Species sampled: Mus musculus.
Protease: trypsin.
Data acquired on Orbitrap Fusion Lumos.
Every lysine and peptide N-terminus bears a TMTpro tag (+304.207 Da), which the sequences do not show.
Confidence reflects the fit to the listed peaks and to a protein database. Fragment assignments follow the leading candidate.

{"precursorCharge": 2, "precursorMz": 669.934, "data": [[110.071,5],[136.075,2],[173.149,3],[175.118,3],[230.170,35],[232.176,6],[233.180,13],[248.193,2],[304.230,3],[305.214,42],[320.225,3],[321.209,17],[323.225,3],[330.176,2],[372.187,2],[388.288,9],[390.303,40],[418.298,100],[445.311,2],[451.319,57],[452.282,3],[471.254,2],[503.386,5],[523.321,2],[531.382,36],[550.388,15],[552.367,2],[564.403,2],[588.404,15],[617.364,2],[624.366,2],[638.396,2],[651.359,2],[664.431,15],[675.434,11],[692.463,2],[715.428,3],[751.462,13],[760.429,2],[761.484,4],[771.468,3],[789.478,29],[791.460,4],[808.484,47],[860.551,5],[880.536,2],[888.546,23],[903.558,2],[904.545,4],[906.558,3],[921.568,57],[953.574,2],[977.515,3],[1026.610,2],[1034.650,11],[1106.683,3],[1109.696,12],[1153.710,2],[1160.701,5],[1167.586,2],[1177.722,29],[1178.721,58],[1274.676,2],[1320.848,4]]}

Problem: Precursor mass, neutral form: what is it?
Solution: Take the m/z, subtract 1.00728, multiply what remains by 2, and you get 1337.853 Da.

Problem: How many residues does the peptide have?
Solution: Residue count: 7.

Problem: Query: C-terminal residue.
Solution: K = lysine.

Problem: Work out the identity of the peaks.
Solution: y1+ at 451.319, y2+ at 550.388, y3+ at 664.431, y4+ at 751.462, y5+ at 808.484, y6+ at 921.568, b1+ at 418.298, b2+ at 531.382, b3+ at 588.404, b4+ at 675.434, b5+ at 789.478, b6+ at 888.546, y5-NH3+ at 791.460, y6-H2O+ at 903.558, y6-NH3+ at 904.545, y6-H2O++ at 452.282, b5-H2O+ at 771.468, a1+ at 390.303, a2+ at 503.386, a5+ at 761.484, a6+ at 860.551, int. IGSN at 372.187, cleaved tag at 305.214

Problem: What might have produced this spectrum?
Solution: IIGSNVK, fairly confident, 95%

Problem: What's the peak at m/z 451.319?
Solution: Assignment for m/z 451.319: y1+, i.e. the last residue (K), charge 1+.

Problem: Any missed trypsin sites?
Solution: None.

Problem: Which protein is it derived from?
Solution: Glycerol-3-phosphate dehydrogenase 1-like protein (Gpd1l, Q3ULJ0), residues 23 to 29; the same sequence is also encoded elsewhere (other genes: 1).

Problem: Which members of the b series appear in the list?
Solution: b1, b2, b3, b4, b5 and b6.